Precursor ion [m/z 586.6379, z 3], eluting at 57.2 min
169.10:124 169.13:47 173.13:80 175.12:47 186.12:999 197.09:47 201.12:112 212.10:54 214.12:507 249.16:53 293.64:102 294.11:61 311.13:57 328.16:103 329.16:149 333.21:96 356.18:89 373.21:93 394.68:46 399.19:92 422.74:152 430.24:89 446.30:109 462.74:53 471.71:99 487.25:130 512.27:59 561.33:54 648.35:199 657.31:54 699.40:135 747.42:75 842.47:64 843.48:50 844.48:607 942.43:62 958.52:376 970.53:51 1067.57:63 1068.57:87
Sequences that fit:
1) HVHPDAMATVIVGGPEK [fairly confident, 90%]
Molecular formula: C77H124N22O23S
Calculated mass: 1756.8930 Da
Mass error: -0.7 ppm
Matched intensity: 17%
Bond coverage: 6 of 16
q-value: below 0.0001
Taxon: Cupriavidus metallidurans
Ions assigned: 293.64 b5++; 329.16 b6++; 356.18 b3-H2O+; 373.21 y3+; 394.68 b7++; 471.71 b9-H2O++; 487.25 y5+; 657.31 b6+; 699.40 y7+; 942.43 b9-H2O+
Further peaks fit a co-eluting peptide: NVNPVSDISVK [z=2] - 214.12 b2+; 328.16 b3+; 333.21 y3+; 446.30 y4+; 561.33 y5+; 648.35 y6+; 747.42 y7+; 844.48 y8+; 958.52 y9+

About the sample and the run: Sample source (organism): Cupriavidus metallidurans CH34. Ultrasonication, ultracentrifugation into soluble and membrane fractions, SP3 digestion with trypsin/Lys-C, C18 cleanup; 180 min nanoLC gradient, Orbitrap Exploris 480 with FAIMS, label-free. The sample: medium: Tris-buffered mineral salt medium with sodium gluconate. The protein sample was treated with trypsin for digestion. Instrument: Orbitrap Exploris 480, HCD.